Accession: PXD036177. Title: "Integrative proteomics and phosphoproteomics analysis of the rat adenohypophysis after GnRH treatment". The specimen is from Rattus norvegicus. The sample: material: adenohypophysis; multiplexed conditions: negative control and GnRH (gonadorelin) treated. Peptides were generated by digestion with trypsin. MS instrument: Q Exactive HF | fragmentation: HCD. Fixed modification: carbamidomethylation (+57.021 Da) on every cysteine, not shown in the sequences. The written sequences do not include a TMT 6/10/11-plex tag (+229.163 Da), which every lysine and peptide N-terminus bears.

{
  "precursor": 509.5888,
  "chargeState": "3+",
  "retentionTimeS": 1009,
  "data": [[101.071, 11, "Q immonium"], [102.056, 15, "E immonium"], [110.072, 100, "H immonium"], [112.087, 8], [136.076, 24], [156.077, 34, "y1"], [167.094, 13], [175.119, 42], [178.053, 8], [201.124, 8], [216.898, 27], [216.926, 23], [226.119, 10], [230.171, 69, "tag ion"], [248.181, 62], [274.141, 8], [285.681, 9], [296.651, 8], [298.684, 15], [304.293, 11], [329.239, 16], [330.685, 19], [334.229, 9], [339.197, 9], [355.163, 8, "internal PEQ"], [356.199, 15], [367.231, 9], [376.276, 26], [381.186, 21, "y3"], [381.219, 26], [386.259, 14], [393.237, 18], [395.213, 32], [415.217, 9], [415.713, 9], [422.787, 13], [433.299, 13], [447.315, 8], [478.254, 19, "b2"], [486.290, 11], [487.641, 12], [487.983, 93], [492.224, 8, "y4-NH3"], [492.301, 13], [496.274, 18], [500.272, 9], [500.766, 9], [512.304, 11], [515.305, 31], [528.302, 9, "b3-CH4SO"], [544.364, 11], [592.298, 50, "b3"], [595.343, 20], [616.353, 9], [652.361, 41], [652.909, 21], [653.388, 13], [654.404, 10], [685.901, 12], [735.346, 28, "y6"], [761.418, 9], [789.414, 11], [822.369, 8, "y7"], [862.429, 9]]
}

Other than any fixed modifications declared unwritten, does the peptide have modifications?
Yes, it is modified: oxidation on M2.

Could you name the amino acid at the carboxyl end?
Residue: histidine (H).

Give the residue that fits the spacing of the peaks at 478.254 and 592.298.
The distance between the peaks is 114.044, which fits the residue mass of asparagine (N), 114.043.

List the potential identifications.
TM(ox)NISPEQPQH
Reliability: almost certain, 99%